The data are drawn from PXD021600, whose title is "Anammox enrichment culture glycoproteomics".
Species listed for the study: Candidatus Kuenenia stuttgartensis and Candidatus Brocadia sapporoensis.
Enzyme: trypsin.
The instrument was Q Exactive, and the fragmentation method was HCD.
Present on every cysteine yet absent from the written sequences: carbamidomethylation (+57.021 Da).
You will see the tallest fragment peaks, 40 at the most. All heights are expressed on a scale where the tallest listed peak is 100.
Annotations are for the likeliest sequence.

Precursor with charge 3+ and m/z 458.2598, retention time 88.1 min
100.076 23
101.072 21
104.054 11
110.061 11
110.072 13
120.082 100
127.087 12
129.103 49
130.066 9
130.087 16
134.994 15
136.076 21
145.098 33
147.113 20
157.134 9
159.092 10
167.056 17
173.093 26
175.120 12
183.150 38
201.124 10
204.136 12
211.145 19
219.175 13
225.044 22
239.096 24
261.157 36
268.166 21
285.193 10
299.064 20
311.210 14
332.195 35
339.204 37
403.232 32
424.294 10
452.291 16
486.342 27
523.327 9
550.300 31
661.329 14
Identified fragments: [(147.113, "y1"), (204.136, "y2"), (261.157, "y3"), (332.195, "y4"), (403.232, "y5"), (550.300, "y6"), (173.093, "b2"), (129.103, "y1-H2O"), (130.087, "y1-NH3"), (661.329, "y7-NH3"), (145.098, "a2"), (183.150, "int. PL-CO"), (211.145, "int. PL"), (268.166, "int. PLG"), (339.204, "int. PLGA"), (452.291, "int. PLGAI"), (523.327, "int. PLGAIA"), (101.072, "immonium Q"), (120.082, "immonium F")]
Interpretation: ATPLGAIAQFAAGGK
Reliability: 99%
Monoisotopic mass: 1371.7510 Da
Precursor mass error: +4.7 ppm
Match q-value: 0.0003
Precursor neutral mass: 1371.758 Da
Order not fixed by the main ion series: A1-T2, P3-Q9